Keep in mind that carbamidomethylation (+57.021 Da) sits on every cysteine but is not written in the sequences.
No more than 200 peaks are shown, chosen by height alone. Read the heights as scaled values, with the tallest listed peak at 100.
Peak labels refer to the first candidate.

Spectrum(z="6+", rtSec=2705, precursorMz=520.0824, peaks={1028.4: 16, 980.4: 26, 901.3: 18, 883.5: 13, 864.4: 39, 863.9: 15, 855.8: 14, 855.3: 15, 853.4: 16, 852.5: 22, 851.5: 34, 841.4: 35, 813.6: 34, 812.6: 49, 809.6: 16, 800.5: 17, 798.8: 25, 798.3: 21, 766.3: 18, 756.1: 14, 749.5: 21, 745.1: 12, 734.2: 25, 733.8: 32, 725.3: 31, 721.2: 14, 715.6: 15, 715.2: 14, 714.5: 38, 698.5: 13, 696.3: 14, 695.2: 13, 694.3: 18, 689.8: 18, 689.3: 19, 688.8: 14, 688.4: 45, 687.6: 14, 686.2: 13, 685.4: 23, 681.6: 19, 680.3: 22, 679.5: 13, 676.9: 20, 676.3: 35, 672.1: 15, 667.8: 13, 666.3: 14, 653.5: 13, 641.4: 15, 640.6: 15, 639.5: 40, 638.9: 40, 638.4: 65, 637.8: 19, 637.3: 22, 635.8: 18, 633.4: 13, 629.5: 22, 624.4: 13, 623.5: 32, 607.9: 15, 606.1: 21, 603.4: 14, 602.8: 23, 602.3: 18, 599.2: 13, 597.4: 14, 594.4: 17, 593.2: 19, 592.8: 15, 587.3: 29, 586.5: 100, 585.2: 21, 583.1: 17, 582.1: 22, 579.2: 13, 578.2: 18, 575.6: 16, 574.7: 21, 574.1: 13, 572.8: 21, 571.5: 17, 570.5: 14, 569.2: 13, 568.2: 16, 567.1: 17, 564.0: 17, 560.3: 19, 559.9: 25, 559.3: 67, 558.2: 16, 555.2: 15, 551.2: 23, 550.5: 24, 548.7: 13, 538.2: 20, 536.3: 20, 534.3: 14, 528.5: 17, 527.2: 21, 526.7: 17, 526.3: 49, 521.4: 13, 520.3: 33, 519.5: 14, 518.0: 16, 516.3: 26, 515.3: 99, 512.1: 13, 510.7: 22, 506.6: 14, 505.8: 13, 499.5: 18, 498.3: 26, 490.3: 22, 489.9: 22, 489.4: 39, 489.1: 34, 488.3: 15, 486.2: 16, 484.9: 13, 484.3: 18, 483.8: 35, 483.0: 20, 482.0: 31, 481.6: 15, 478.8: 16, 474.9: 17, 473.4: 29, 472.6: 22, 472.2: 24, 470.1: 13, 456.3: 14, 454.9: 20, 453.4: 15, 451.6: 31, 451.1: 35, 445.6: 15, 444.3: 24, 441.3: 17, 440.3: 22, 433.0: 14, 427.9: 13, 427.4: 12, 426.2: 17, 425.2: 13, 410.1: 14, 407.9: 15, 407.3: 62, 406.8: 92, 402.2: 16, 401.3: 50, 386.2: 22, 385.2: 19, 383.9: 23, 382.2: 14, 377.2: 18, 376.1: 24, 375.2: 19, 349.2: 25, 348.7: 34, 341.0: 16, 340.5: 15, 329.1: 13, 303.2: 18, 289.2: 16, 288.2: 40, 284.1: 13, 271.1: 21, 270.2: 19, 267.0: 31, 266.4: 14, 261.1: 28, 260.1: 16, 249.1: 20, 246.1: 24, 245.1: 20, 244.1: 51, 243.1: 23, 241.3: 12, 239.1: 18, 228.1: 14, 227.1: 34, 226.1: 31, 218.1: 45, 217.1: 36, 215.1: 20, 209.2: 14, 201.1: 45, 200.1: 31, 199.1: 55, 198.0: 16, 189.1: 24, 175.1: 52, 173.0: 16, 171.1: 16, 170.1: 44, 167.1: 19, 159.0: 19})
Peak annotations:
586.5 y5
515.3 y4
175.1 y1
401.3 y3
688.4 b6
218.1 a2
288.2 y2
864.4 y14²⁺
714.5 y6
851.5 y7
516.3 y4+i
246.1 b2
852.5 y7+i
Peptide call: NMKDAKDKLESEMEDAYHEHQANLLR
Match confidence: almost certain, 99%
Calculated monoisotopic mass: 3114.4499 Da
Error: +0.3 ppm
Bonds covered: 10 of 25
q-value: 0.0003
Protein's organism: Homo sapiens
Stretches of unproven order: N1-M2, K3-K6, D7-E12, M13-E19

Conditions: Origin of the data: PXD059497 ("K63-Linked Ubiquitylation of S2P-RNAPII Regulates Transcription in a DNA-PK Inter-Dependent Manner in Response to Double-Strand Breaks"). Taxonomy: Homo sapiens. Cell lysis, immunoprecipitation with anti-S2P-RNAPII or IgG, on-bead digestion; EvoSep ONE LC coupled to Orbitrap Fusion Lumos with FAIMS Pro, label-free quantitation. The sample: strain: U2OS; material: cell lysate immunoprecipitate; treatment: neocarzinostatin; time: 2 h; antibody: S2P-RNAPII; extract: immunoprecipitation, on-bead digestion. The protease here was trypsin. Acquired on Orbitrap Fusion Lumos with HCD. Expect fragment mass errors of up to 0.5 m/z.